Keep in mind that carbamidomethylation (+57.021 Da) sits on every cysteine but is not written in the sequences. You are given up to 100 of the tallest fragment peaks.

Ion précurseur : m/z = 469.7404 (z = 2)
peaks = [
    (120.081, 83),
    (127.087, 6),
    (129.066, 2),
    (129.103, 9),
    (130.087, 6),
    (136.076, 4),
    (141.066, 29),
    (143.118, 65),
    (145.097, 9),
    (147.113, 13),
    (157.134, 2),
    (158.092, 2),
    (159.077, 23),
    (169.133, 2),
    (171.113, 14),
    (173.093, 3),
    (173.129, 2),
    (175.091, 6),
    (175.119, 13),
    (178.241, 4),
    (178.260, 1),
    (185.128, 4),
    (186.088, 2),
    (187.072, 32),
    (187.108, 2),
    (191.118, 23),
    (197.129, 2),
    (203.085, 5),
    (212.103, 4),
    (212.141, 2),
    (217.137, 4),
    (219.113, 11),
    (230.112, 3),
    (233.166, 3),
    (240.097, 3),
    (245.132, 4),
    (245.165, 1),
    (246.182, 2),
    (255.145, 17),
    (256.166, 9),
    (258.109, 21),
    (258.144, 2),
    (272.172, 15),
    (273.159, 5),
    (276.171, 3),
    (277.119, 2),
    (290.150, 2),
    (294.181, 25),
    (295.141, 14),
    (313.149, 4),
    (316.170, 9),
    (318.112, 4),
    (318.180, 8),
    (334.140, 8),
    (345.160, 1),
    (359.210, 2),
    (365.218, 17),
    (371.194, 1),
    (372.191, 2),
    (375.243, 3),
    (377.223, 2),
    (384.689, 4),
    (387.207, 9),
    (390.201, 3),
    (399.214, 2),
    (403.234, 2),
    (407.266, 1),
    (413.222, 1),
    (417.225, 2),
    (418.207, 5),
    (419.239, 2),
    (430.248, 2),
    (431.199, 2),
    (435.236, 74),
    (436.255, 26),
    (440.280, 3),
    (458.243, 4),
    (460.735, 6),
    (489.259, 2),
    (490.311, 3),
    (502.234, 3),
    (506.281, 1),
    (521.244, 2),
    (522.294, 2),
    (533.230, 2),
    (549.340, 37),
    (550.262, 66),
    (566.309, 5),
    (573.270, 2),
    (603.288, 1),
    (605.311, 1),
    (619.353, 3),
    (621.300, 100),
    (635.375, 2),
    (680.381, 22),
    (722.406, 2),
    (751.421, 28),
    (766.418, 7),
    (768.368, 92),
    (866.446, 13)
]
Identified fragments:
ion	m/z
y_5	621.300
y_6	768.368
Imm-F	120.081
y_3	435.236
y_4	550.262
a_2	143.118
internal-FA-CO	191.118
y_2-NH3	255.145
y_2	272.172
b_2	171.113
y_1	175.119
internal-FA	219.113
b_3	318.180
internal-FAD	334.140
precursor-H2O^2	460.735
y_3-NH3	418.207
Imm-Y	136.076
y_6^2	384.689
y_4-NH3	533.230
y_1-NH3	158.092
y_3-H2O	417.225
y_5-H2O	603.288
Matches:
- GLFADYPR | 0.99
Chemical formula: C44H63N11O12
Calculated mass: 937.4658 Da
Intensity explained: 55%
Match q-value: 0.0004
Neutral mass: 937.466 Da
Likely also present: ADAMLAAFK (2+, m/z 469.24): y_1 147.113, b_2 187.072, b_3 258.109, y_2 294.181, y_3 365.218, y_4 436.255, b_5 502.234, y_5 549.340, b_6 573.270, y_6 680.381, y_7 751.421, y_8 866.446

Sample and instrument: Organism(s): Moorella thermoacetica ATCC 39073. Conditions of this sample: strain: ATCC 39073. Enzyme used for proteolysis: trypsin. Instrument: Orbitrap Fusion Lumos (fragmentation by HCD).